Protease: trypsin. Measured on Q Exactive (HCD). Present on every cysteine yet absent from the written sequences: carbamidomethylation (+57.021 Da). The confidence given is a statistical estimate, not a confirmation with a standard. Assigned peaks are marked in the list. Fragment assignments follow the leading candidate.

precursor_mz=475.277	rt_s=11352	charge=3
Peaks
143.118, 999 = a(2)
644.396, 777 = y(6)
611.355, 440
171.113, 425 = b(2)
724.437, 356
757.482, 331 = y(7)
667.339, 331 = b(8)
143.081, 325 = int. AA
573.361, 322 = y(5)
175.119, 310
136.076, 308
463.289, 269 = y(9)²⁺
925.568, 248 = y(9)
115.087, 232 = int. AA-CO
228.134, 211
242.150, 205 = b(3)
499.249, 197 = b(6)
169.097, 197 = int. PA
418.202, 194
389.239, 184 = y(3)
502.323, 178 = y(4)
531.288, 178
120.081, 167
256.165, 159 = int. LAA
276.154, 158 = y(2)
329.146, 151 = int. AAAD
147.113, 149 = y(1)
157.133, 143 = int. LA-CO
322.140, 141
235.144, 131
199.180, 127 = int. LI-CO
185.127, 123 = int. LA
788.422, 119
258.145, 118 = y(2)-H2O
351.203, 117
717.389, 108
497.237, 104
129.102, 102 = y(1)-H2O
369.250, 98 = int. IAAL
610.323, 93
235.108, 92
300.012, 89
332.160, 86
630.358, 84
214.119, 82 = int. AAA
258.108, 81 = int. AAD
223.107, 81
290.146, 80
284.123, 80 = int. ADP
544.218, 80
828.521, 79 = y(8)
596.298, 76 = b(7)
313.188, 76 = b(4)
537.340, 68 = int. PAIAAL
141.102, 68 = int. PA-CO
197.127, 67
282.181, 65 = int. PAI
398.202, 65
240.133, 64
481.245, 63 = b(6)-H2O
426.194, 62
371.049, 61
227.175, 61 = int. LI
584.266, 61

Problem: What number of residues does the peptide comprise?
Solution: Peptide length = 15 residues.

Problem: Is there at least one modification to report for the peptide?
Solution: No, nothing to report.

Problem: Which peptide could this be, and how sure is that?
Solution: GLAAADPAIAALIEK [confident]

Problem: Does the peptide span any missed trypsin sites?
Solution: It has none.

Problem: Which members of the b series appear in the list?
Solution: b2, b3, b4, b6, b7 and b8.